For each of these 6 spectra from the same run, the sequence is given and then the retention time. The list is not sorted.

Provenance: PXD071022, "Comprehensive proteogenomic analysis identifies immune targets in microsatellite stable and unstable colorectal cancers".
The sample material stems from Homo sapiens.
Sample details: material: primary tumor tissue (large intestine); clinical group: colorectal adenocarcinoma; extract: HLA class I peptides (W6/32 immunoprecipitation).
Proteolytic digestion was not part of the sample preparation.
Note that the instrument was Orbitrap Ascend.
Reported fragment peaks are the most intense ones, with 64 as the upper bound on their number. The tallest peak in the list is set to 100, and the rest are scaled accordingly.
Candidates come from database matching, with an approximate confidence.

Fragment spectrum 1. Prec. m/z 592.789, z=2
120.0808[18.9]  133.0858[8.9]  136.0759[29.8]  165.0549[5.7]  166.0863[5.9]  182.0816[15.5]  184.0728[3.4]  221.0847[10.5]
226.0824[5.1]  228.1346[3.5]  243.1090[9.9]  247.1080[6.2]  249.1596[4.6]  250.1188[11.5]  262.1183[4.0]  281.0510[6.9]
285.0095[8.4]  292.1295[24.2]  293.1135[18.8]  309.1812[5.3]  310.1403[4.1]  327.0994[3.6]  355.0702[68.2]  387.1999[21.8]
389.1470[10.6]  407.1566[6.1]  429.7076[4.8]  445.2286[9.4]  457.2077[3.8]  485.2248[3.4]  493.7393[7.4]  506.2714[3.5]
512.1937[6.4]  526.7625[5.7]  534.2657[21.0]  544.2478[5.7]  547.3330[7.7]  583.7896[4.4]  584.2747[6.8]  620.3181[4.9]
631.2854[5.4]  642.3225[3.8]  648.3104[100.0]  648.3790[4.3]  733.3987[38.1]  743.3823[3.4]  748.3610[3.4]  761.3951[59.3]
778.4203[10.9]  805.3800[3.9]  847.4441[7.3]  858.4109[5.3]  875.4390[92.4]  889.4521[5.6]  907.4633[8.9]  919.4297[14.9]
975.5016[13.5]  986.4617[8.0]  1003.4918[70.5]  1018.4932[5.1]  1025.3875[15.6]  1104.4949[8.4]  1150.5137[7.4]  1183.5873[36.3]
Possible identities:
1) RTEFNLNQY	0.99
Peak assignments: {"120.0808": "imm. F", "136.0759": "imm. Y", "182.0816": "y_1", "228.1346": "internal NL", "243.1090": "internal NQ", "262.1183": "internal FN", "292.1295": "y_2-H2O", "293.1135": "y_2-NH3", "310.1403": "y_2", "387.1999": "b_3", "407.1566": "y_3-NH3", "429.7076": "b_7-NH3++", "493.7393": "b_8-NH3++", "506.2714": "a_4", "534.2657": "b_4", "583.7896": "prec-H2O++", "584.2747": "prec-NH3++", "620.3181": "a_5", "631.2854": "b_5-NH3", "648.3104": "b_5", "733.3987": "a_6", "743.3823": "b_6-H2O", "761.3951": "b_6", "847.4441": "a_7", "858.4109": "b_7-NH3", "875.4390": "b_7", "975.5016": "a_8", "986.4617": "b_8-NH3", "1003.4918": "b_8"}
Elution time: 65.6 minutes

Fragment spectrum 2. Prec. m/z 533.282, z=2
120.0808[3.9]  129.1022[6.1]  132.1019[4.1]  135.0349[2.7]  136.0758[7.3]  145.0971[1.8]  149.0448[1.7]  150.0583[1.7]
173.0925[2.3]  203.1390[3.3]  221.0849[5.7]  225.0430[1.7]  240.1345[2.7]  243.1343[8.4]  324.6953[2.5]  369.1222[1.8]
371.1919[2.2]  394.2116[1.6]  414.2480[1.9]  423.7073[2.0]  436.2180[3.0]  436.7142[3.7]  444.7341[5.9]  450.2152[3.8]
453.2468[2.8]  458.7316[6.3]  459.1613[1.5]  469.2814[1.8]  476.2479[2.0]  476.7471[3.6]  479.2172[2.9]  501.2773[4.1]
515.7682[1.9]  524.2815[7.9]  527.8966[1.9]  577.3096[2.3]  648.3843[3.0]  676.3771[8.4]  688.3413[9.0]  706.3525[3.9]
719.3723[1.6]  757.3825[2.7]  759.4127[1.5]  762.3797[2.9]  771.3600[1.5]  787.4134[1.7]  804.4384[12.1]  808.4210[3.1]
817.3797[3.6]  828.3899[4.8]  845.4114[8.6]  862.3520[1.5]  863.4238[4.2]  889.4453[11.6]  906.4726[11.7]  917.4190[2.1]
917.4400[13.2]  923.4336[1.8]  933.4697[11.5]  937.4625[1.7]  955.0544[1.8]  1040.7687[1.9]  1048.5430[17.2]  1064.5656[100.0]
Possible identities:
1) KEKDFNTAL	0.99
Peak assignments: {"120.0808": "imm. F", "132.1019": "y_1", "203.1390": "y_2", "240.1345": "b_2-H2O", "423.7073": "b_7-NH3++", "458.7316": "b_8-H2O++", "524.2815": "prec-H2O++", "762.3797": "b_6", "808.4210": "y_7", "845.4114": "b_7-H2O", "863.4238": "b_7", "917.4400": "b_8-NH3", "937.4625": "y_8"}
Elution time: 40.2 minutes

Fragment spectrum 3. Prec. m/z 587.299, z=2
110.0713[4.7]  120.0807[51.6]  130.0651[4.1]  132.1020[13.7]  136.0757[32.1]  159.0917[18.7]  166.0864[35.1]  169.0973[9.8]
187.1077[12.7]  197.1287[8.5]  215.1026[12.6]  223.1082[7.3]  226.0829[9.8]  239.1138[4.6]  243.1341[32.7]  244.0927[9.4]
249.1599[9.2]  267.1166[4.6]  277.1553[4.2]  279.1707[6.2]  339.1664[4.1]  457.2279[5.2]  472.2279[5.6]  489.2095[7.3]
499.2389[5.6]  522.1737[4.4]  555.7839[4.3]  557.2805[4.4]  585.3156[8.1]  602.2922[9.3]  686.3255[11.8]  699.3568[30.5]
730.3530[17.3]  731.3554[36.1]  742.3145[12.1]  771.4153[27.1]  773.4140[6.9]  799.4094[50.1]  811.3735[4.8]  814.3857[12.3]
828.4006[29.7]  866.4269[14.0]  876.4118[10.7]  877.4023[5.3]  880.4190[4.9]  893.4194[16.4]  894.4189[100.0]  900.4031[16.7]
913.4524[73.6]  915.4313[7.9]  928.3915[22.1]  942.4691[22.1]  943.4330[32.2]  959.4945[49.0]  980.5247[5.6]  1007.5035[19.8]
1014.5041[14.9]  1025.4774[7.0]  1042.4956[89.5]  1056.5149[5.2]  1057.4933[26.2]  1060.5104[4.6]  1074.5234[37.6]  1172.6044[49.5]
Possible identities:
1) VDWRELNEL	0.99
Peak assignments: {"132.1020": "y_1", "159.0917": "imm. W", "187.1077": "a_2", "215.1026": "b_2", "243.1341": "y_2-H2O", "457.2279": "b_7++", "472.2279": "internal WRE", "557.2805": "b_4", "585.3156": "internal WREL", "686.3255": "b_5", "771.4153": "a_6", "773.4140": "y_6", "799.4094": "b_6", "913.4524": "b_7", "942.4691": "y_7-NH3", "959.4945": "y_7", "1014.5041": "a_8", "1025.4774": "b_8-NH3", "1042.4956": "b_8", "1056.5149": "y_8-H2O", "1057.4933": "y_8-NH3", "1074.5234": "y_8"}
Elution time: 94.8 minutes

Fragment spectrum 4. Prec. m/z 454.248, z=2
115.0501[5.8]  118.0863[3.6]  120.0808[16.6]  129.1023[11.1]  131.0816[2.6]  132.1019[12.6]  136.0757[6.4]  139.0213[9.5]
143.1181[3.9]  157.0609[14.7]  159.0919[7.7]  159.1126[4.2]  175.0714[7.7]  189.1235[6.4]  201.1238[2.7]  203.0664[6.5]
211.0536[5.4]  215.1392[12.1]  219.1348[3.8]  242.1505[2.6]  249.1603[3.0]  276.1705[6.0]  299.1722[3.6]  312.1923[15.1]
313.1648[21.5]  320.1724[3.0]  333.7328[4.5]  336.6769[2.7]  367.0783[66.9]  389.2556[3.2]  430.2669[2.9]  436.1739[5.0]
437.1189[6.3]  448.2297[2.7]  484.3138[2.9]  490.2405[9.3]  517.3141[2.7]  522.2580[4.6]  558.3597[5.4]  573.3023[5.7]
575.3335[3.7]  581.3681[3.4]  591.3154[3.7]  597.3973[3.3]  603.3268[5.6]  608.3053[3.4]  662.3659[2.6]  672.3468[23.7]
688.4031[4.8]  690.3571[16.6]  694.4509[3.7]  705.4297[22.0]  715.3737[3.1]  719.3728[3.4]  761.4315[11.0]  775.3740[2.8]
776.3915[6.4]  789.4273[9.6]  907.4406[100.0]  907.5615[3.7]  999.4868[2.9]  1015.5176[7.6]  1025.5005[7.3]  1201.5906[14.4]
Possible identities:
1) SDFKIQGL	0.99
Peak assignments: {"120.0808": "imm. F", "132.1019": "y_1", "175.0714": "a_2", "189.1235": "y_2", "203.0664": "b_2", "299.1722": "y_3-H2O", "430.2669": "y_4", "558.3597": "y_5", "573.3023": "b_5-H2O", "591.3154": "b_5", "688.4031": "y_6-NH3", "705.4297": "y_6", "719.3728": "b_6", "776.3915": "b_7"}
Elution time: 75.1 minutes

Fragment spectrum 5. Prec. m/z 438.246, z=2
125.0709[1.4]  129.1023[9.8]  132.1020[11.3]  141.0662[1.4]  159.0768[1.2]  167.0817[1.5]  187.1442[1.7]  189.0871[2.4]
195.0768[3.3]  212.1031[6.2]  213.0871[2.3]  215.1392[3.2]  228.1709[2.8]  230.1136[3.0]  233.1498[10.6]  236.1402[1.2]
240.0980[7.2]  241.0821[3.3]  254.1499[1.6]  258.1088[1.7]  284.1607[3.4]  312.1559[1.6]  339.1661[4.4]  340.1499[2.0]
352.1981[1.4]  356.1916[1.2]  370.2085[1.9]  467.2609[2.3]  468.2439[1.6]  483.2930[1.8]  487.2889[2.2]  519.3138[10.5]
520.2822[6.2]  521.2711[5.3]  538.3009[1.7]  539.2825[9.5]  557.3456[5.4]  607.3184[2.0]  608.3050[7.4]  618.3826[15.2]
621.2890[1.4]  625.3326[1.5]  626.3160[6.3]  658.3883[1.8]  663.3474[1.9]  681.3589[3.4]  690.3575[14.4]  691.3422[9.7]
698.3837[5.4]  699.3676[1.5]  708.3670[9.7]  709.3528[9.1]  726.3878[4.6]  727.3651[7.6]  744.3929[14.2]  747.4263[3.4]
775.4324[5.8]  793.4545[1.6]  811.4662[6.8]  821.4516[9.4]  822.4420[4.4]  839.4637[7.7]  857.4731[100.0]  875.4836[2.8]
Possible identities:
1) QEVKASTL	0.99
Peak assignments: {"132.1020": "y_1", "215.1392": "y_2-H2O", "230.1136": "a_2", "233.1498": "y_2", "240.0980": "b_2-H2O", "241.0821": "b_2-NH3", "258.1088": "b_2", "339.1661": "b_3-H2O", "340.1499": "b_3-NH3", "467.2609": "b_4-H2O", "468.2439": "b_4-NH3", "519.3138": "y_5", "538.3009": "b_5-H2O", "539.2825": "b_5-NH3", "618.3826": "y_6", "625.3326": "b_6-H2O", "626.3160": "b_6-NH3", "727.3651": "b_7-NH3", "744.3929": "b_7", "747.4263": "y_7", "875.4836": "prec"}
Elution time: 28.4 minutes

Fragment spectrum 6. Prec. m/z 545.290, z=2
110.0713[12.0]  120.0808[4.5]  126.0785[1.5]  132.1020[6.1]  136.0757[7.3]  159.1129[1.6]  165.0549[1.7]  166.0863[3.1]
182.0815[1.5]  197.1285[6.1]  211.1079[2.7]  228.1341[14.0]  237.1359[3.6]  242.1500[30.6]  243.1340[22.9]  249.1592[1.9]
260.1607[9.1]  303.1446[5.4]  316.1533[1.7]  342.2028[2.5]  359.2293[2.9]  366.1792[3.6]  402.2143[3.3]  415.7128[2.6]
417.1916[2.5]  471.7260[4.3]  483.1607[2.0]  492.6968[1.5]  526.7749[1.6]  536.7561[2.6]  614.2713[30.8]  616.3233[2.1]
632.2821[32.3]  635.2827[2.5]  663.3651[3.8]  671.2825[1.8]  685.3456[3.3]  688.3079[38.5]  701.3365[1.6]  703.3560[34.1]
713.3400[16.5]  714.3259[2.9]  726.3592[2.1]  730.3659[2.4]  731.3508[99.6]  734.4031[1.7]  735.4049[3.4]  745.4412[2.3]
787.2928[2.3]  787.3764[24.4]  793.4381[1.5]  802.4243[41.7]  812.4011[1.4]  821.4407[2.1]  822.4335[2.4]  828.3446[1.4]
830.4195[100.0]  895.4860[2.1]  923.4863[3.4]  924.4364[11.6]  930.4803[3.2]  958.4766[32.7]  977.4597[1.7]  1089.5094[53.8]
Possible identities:
1) REMQSVVQL	0.99
Peak assignments: {"132.1020": "y_1", "228.1341": "internal VQ", "242.1500": "y_2-H2O", "243.1340": "y_2-NH3", "260.1607": "y_2", "342.2028": "y_3-NH3", "359.2293": "y_3", "366.1792": "b_6++", "415.7128": "b_7++", "417.1916": "b_3", "614.2713": "b_5-H2O", "632.2821": "b_5", "703.3560": "a_6", "713.3400": "b_6-H2O", "714.3259": "b_6-NH3", "731.3508": "b_6", "802.4243": "a_7", "812.4011": "b_7-H2O", "830.4195": "b_7", "930.4803": "a_8", "958.4766": "b_8"}
Elution time: 64.2 minutes